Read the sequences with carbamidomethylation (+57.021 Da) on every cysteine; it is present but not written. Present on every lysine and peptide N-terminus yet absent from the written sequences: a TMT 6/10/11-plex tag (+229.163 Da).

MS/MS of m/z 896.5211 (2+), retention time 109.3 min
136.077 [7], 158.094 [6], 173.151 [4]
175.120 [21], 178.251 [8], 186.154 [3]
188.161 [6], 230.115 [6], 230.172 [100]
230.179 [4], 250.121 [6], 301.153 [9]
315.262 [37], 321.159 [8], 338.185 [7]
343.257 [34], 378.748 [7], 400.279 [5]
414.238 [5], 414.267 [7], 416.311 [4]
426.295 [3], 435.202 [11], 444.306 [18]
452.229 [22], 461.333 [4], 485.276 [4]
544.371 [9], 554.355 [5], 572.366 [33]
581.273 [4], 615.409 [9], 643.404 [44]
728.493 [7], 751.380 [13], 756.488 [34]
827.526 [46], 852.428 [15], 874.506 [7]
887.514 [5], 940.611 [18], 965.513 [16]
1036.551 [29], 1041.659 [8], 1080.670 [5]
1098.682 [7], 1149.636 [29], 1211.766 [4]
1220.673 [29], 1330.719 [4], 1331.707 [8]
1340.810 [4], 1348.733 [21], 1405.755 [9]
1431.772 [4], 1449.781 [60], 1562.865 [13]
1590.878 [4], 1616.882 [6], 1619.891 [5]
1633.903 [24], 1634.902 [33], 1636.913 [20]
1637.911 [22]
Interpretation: ITQALALTGLENYR
Chance of being right: 99%
PTMs: only the fixed ones
Molecular formula: C77[13C]4H135N20[15N]O24
Calculated mass: 1791.0093 Da
Precursor error: +10.2 ppm
Explained intensity: 79%
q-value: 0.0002
Source protein: ABC transporter related (Dhaf_3888, B8FSB6)
Residues: 433-446
Taxon: Desulfitobacterium hafniense
Order taken from the database: none
Annotation:
m/z 136.077: immonium Y
m/z 158.094: y1-NH3
m/z 175.120: y1
m/z 230.115: internal TQ
m/z 230.172: tag ion
m/z 301.153: internal TQA
m/z 315.262: a1
m/z 321.159: y2-NH3
m/z 338.185: y2
m/z 343.257: b1
m/z 414.238: internal TQAL
m/z 416.311: a2
m/z 426.295: b2-H2O
m/z 435.202: y3-NH3
m/z 444.306: b2
m/z 452.229: y3
m/z 544.371: a3
m/z 554.355: b3-H2O
m/z 572.366: b3
m/z 581.273: y4
m/z 615.409: a4
m/z 643.404: b4
m/z 728.493: a5
m/z 751.380: y6
m/z 756.488: b5
m/z 827.526: b6
m/z 852.428: y7
m/z 887.514: prec-H2O++
m/z 940.611: b7
m/z 965.513: y8
m/z 1036.551: y9
m/z 1041.659: b8
m/z 1080.670: b9-H2O
m/z 1098.682: b9
m/z 1149.636: y10
m/z 1211.766: b10
m/z 1220.673: y11
m/z 1330.719: y12-H2O
m/z 1331.707: y12-NH3
m/z 1340.810: b11
m/z 1348.733: y12
m/z 1431.772: y13-H2O
m/z 1449.781: y13

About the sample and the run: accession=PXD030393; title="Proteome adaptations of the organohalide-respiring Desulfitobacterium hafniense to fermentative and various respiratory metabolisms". Origin (species): Desulfitobacterium hafniense DCB-2. Conditions of this sample: strain: DCB-2; material: cells; extract: OFF-Gel peptide fraction; fraction: 07. Proteins were proteolysed with trypsin. Fragmentation: HCD; instrument: Orbitrap Fusion Lumos.